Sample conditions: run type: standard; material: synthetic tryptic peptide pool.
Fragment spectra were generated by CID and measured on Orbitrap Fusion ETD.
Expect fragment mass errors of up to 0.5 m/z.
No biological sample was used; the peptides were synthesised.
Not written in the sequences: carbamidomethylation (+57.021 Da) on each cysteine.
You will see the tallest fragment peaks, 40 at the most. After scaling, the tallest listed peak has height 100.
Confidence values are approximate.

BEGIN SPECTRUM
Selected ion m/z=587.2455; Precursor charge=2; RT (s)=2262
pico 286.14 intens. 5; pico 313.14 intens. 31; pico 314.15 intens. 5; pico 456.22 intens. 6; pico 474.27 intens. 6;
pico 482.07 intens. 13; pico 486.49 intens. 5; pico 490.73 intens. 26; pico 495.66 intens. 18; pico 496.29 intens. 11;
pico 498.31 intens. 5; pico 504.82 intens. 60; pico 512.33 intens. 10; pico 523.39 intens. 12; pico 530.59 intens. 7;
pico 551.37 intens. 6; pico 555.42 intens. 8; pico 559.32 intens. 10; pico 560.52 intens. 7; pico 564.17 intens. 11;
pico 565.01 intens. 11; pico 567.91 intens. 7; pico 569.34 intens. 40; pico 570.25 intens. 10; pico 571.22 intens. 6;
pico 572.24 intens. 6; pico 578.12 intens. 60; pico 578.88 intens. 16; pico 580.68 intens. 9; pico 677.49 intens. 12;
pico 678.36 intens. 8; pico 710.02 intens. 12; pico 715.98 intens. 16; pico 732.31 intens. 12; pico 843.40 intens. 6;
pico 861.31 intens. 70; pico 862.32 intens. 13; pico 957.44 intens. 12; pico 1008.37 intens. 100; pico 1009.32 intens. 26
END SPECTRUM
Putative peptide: SEGAHSYEFF [confident, 99%]
Modified residues: none
Chemical formula: C54H68N12O18
Error: -0.9 ppm
Intensity explained: 63%
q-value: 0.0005
Neutral mass: 1172.476 Da
Peak annotations: 1008.37 -> b9+; 861.31 -> b8+; 504.82 -> b9++; 578.12 -> p-H2O++; 569.34 -> b6+; 313.14 -> y2+; 1009.32 -> b9+ isotope; 862.32 -> b8+ isotope; 482.07 -> b5+; 957.44 -> y8+; 732.31 -> b7+; 570.25 -> b6+ isotope; 843.40 -> b8-H2O+